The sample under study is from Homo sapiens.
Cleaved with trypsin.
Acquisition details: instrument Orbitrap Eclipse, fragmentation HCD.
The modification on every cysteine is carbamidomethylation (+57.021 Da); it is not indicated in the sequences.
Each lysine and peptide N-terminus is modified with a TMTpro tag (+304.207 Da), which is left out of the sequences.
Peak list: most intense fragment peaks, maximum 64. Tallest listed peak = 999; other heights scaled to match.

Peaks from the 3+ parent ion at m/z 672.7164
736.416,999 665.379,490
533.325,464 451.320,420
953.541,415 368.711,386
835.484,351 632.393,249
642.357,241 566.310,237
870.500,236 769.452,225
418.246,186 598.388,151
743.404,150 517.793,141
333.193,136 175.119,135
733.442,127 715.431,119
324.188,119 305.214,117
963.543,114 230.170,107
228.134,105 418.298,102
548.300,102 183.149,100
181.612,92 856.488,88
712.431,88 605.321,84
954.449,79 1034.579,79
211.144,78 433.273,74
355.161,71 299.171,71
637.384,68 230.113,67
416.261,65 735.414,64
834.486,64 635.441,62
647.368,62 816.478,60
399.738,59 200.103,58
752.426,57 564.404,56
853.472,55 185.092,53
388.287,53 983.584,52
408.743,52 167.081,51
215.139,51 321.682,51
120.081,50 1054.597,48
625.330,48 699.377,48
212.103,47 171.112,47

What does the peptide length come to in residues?
Peptide length = 15 residues.

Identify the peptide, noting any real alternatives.
LDVTTQTPLTPEQLR (confidence 0.99)

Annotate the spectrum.
175.119 → y1
305.214 → cleaved tag
321.682 → y5^2
355.161 → int. PEQ
416.261 → y3
418.298 → b1
533.325 → b2
625.330 → y5-17
632.393 → b3
642.357 → y5
715.431 → b4-18
733.442 → b4
743.404 → y6
816.478 → b5-18
834.486 → b5
856.488 → y7
953.541 → y8
1054.597 → y9

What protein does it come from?
Alanine--tRNA ligase, mitochondrial (AARS2, Q5JTZ9), residues 664 to 678.

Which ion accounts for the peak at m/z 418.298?
Peak m/z 418.298 -> b1: the first residue (L), charge 1+.

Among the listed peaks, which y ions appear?
y1, y3, y5, y6, y7, y8 and y9.